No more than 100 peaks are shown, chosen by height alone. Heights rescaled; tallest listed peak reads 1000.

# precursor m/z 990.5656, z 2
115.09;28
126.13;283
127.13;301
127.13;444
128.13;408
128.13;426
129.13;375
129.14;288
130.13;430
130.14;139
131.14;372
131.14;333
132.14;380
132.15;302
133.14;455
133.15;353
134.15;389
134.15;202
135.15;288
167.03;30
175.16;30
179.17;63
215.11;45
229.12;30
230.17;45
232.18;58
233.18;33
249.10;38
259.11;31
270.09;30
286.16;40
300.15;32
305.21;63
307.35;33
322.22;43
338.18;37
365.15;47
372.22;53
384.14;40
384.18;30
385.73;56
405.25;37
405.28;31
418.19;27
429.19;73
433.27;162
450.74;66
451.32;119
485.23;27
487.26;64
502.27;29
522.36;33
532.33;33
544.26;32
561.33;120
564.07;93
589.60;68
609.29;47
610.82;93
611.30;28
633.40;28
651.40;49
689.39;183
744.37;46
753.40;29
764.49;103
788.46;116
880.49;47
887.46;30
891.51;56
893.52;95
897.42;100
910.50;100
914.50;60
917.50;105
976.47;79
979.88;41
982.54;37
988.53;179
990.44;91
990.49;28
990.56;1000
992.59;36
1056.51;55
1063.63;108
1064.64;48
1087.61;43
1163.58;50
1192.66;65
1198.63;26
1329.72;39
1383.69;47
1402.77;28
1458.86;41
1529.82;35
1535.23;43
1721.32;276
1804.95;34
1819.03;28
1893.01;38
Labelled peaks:
| m/z | ion |
|---|---|
| 451.32 | y1 |
| 522.36 | y2 |
| 651.40 | y3 |
| 764.49 | y4 |
| 893.52 | y5 |
| 992.59 | y6 |
| 1063.63 | y7 |
| 532.33 | y7 2+ |
| 1192.66 | y8 |
| 433.27 | b1 |
| 561.33 | b2 |
| 689.39 | b3 |
| 788.46 | b4 |
| 917.50 | b5 |
| 988.53 | b6 |
| 1087.61 | b7 |
| 1329.72 | b9 |
| 1529.82 | b11 |
| 633.40 | y3-H2O |
| 1402.77 | y10-NH3 |
| 1198.63 | b8-H2O |
| 405.28 | a1 |
| 990.56 | prec 2+ |
| 300.15 | internal VEA |
| 485.23 | internal QQVE |
| 305.21 | tag ion |
| 126.13 | reporter |
| 127.13 | reporter |
| 127.13 | reporter |
| 128.13 | reporter |
| 128.13 | reporter |
| 129.13 | reporter |
| 129.14 | reporter |
| 130.13 | reporter |
| 130.14 | reporter |
| 131.14 | reporter |
| 131.14 | reporter |
| 132.14 | reporter |
| 132.15 | reporter |
| 133.14 | reporter |
| 133.15 | reporter |
| 134.15 | reporter |
| 134.15 | reporter |
| 135.15 | reporter |
| 1064.64 | y7 isotope |
Rank 1: [+304.2071]-QQQVEAVELEAK[+304.2071]
Confidence: confident
Modified residues: a TMTpro tag on the N-terminus and a TMTpro tag on K12 | Theoretical neutral mass: 1979.1185 Da | Intensity explained: 76%

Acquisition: Sample source (organism): Homo sapiens. Sample details: run type: fraction series; material: spinal cord tissue; extract: high-pH reversed-phase peptide fraction; fraction: 54. Proteins were cut into peptides with trypsin. Fragmentation: HCD; instrument: Orbitrap Astral.